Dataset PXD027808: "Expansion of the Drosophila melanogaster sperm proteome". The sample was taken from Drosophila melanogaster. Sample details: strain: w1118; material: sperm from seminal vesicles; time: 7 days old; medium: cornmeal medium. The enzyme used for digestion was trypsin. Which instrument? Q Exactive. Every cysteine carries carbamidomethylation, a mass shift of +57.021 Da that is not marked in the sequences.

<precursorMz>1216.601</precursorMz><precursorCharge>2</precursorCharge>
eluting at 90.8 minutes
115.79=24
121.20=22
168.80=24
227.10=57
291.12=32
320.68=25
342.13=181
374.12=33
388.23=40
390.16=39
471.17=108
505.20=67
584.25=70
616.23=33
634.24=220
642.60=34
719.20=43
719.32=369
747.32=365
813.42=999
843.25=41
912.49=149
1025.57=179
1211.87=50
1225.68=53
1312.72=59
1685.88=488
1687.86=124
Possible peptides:
  YPEDEIPEFSSILVPNVDNVR (0.99)
PTMs: none | Observed mass: 2431.187 Da
Matched peaks:
227.10 → internal PE
342.13 → internal PED
388.23 → y3
390.16 → b3
471.17 → internal PEDE
505.20 → b4
584.25 → internal PEDEI
616.23 → b5-H2O
634.24 → b5
719.32 → a6
747.32 → b6
813.42 → y7
912.49 → y8
1025.57 → y9
1225.68 → y11
1312.72 → y12
1685.88 → y15